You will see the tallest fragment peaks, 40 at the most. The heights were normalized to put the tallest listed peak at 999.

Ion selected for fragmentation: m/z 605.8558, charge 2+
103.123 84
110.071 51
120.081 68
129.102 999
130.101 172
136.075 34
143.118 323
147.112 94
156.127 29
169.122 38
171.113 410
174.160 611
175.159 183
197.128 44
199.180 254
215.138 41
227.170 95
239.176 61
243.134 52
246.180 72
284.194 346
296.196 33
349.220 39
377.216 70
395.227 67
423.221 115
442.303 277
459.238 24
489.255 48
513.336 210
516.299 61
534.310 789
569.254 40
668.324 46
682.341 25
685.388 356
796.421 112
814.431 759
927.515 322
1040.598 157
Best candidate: AVLIEGN[Deamidated]APVVK
Posterior probability: 98%
Calculated monoisotopic mass: 1209.6969 Da; Explained intensity: 61%; Bond coverage: 8 of 11; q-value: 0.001
Peak assignments: 129.102 [y1-H2O]; 814.431 [y8]; 171.113 [b2]; 685.388 [y7]; 284.194 [b3]; 143.118 [a2]; 927.515 [y9]; 442.303 [y4]; 513.336 [y5]; 1040.598 [y10]; 796.421 [y8-H2O]; 147.112 [y1]; 246.180 [y2]; 243.134 [int IE]; 197.128 [int PV]; 215.138 [int IE-CO]; 296.196 [int PVV]

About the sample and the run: The digest was prepared with trypsin.